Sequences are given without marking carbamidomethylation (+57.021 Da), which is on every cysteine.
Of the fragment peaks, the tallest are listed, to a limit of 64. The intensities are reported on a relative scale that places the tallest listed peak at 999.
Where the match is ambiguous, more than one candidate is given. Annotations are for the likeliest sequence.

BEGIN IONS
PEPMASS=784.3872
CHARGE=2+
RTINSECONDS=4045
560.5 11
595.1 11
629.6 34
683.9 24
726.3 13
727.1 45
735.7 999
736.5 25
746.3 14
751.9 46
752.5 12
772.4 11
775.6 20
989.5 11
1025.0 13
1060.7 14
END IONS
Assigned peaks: y(11)-H3PO4++ = 629.6; precursor-H3PO4++ = 735.7; precursor-H2O++ = 775.6
Rank 1: VLS[Phospho]KANSEVAQWR, probability 0.90
Mods: phosphorylation on S3 | Calculated monoisotopic mass: 1566.7556 Da | Cleavages seen: 0 of 12

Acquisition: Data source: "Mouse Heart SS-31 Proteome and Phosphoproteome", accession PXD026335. Sample: Mus musculus. The sample: material: heart; extract: phosphopeptide enrichment (Fe-IMAC); method: LTQ Orbitrap Velos, CID ion trap MS/MS. enzyme=trypsin. Ion dissociation was performed by CID. Expect fragment mass errors of up to 0.5 m/z.